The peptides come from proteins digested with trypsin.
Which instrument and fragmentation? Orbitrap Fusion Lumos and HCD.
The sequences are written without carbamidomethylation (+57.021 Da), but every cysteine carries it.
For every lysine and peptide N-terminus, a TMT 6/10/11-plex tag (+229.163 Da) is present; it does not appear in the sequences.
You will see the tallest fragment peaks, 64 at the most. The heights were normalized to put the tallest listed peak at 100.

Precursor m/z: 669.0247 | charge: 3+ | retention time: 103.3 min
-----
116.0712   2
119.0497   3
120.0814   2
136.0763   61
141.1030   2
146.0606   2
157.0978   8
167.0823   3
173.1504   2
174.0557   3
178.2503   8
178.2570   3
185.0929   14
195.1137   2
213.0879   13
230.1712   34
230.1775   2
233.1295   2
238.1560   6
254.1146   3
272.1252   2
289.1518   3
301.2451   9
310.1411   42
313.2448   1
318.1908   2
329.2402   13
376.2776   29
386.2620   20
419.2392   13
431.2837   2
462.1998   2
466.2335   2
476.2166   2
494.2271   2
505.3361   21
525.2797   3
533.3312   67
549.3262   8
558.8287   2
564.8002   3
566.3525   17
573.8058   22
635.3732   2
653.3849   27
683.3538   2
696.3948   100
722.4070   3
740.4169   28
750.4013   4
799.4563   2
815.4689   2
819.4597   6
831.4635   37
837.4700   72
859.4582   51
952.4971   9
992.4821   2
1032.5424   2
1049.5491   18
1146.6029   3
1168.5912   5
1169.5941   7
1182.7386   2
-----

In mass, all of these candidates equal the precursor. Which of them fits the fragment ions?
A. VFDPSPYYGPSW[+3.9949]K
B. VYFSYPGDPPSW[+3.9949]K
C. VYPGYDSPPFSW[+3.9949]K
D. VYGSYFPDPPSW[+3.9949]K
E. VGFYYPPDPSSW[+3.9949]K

Answer E: VGFYYPPDPSSW[+3.9949]K.

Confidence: strong
Peak identities: y1 +K (376.2776) | y2 +W[+3.9949] (566.3525) | y3 +S (653.3849) | y4 +S (740.4169) | y5 +P (837.4700) | y5^2+ (419.2392) | y6 +D (952.4971) | y7 +P (1049.5491) | y7^2+ (525.2797) | y8 +P (1146.6029) | y8^2+ (573.8058) | b1 +V (329.2402) | b2 +G (386.2620) | b3 +F (533.3312) | b4 +Y (696.3948) | b5 +Y (859.4582) | b8 +PPD (1168.5912) | y2-17 (549.3262) | y3-18 (635.3732) | y3-18^2+ (318.1908) | y4-18 (722.4070) | y5-18 (819.4597) | y8-18^2+ (564.8002) | a1 (301.2451) | a3 (505.3361) | a5 (831.4635) | int(PS-28) (157.0978) | int(PS-18) (167.0823) | int(PS) (185.0929) | int(PP) (195.1137) | int(PD) (213.0879) | int(PSS-18) (254.1146) | int(PSS) (272.1252) | int(PPD) (310.1411) | int(PSSW[+3.9949]) (462.1998) | int(PPDPS) (494.2271) | imm. F (120.0814) | imm. Y (136.0763) | cleaved tag (230.1712) | b8 isotope (1169.5941)